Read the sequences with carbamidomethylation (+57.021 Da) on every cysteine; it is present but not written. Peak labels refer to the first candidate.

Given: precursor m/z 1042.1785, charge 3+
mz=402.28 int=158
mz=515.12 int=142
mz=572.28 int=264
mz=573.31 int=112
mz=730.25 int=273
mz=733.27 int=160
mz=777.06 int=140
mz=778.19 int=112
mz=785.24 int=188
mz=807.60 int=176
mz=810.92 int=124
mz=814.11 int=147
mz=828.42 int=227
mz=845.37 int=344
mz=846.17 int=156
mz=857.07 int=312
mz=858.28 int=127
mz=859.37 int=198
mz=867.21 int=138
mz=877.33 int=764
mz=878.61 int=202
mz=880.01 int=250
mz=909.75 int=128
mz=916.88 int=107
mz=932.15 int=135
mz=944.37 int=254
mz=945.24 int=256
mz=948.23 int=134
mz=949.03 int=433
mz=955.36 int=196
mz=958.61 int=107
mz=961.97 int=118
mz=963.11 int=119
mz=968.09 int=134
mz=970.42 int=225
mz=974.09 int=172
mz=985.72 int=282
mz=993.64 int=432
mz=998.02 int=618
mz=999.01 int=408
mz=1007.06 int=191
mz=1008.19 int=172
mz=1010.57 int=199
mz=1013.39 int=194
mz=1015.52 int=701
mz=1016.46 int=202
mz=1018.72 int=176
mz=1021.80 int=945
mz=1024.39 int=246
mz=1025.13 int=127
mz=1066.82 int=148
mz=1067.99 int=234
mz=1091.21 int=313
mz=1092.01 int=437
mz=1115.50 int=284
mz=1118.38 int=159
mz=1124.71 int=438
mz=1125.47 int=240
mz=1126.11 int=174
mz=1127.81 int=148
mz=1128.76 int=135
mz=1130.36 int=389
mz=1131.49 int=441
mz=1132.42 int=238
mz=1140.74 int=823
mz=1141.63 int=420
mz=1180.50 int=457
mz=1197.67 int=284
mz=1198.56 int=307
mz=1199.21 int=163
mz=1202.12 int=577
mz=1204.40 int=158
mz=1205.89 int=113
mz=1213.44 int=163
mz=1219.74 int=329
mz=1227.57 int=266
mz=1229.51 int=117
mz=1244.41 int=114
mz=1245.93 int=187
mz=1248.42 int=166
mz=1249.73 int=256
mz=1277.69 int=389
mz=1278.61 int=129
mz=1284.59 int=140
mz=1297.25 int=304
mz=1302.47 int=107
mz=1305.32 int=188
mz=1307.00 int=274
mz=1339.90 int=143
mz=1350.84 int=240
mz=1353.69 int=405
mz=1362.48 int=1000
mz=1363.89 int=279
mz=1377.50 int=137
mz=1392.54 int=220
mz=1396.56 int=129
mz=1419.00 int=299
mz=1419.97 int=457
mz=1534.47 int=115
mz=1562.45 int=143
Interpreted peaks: y3 +NLR = 402.28, y4 +I = 515.12, y5 +G = 572.28, y7 +GT = 730.25, y8 +D = 845.37, y9 +V = 944.37, y10 +W = 1130.36, y11 +V = 1229.51, y12 +Y = 1392.54, y20^2 = 1124.71, b7 = 877.33, b15^2 = 867.21, b17^2 +YV = 998.02, b18^2 +W = 1091.21, b19^2 +V = 1140.74, b20^2 +D = 1198.56, b24^2 = 1362.48, b25^2 +N = 1419.00, b7-18 = 859.37, b19-18^2 = 1131.49, y5 M+1 = 573.31, y8 M+1 = 846.17
Top candidate: KYEDLEVPCDDILAAYVWVDGTGINLR
Estimated confidence: near certain
PTMs: only the fixed ones
Molecular formula: C140H214N34O45S
Monoisotopic mass: 3123.5223 Da
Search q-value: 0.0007
Observed mass: 3123.514 Da
Order not shown by the fragments: K1-V7, P8-A15, G21-T22, L26-R27

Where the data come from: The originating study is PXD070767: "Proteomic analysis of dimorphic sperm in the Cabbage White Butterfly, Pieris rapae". The analysed material came from Pieris rapae rapae. Experimental condition: health: wild-caught adult male. Digestion enzyme: trypsin. Fragment spectra were generated by CID and measured on Orbitrap Fusion Lumos. Fragments were measured at unit resolution, so match them within 0.5 m/z.